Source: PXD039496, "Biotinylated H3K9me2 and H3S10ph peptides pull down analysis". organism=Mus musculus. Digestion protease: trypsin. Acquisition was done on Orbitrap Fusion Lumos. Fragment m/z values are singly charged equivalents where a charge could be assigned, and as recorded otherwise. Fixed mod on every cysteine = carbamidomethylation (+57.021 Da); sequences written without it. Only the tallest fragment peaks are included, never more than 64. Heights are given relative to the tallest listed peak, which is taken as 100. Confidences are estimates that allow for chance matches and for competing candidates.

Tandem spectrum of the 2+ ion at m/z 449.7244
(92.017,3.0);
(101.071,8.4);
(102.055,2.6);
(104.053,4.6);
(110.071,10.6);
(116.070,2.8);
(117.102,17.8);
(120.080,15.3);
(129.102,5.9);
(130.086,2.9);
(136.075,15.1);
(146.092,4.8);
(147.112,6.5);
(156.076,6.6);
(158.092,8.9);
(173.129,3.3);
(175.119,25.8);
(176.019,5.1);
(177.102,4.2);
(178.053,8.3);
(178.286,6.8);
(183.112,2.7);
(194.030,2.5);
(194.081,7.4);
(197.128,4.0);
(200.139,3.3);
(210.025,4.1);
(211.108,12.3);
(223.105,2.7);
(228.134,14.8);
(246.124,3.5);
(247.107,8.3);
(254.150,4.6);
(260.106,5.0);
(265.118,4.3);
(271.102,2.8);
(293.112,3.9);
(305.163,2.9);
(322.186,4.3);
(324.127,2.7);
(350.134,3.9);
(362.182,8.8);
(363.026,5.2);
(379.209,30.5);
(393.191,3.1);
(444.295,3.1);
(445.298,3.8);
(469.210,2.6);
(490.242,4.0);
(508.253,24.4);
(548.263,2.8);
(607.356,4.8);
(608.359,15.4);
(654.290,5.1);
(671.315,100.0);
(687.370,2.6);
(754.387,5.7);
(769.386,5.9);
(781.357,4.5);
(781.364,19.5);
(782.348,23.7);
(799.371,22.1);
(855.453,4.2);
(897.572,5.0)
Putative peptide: VQYEGFR - 99%
Mods: none | Theoretical neutral mass: 897.4345 Da | Error: -0.2 ppm | Explained intensity: 63% | Protein's organism: Mus musculus
Matched peaks:
immonium Q 101.071
immonium E 102.055
immonium F 120.080
immonium Y 136.075
y1-NH3+ 158.092
y1+ 175.119
a2+ 200.139
b2-NH3+ 211.108
b2+ 228.134
internal-YE-CO 265.118
internal-YE 293.112
y2-NH3+ 305.163
y2+ 322.186
internal-YEG 350.134
y3-NH3+ 362.182
y3+ 379.209
y4-H2O+ 490.242
y4+ 508.253
y5-NH3+ 654.290
y5+ 671.315
y6-H2O+ 781.364
y6-NH3+ 782.348
y6+ 799.371